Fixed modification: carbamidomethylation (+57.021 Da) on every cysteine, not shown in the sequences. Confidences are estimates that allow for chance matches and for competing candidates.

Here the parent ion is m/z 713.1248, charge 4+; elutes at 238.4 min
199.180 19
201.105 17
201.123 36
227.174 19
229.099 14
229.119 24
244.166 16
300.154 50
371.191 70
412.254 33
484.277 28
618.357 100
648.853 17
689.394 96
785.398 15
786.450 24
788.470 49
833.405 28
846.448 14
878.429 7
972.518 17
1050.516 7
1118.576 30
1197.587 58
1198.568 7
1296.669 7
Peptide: VAEALEYGMVGINTGLISNEVAPFGGIK
ID confidence: good
Formula: C128H205N31O40S
Calculated monoisotopic mass: 2848.4681 Da
Error: +0.7 ppm
Intensity explained: 68%
Backbone bonds with an ion: 8 of 27
Protein: Glutarate-semialdehyde dehydrogenase (davD, Q88RC0)
Measured neutral mass: 2848.470 Da
Interpreted peaks:
y_6	618.357
y_7	689.394
y_8	788.470
y_11	1118.576
b_3	300.154
b_4	371.191
b_5	484.277
b_8	833.405
internal LI-CO	199.180
internal IS	201.123
internal LI	227.174
internal EV	229.119

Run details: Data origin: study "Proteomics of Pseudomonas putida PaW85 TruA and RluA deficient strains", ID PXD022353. The sample comes from Pseudomonas putida KT2440. Sample details: strain: PaW85 (KT2440 isogenic); material: whole cells; genotype: wild type; medium: M9 glucose + casamino acids; time: mid-log phase. Proteolysis was carried out with trypsin. Instrument of acquisition: LTQ Orbitrap XL.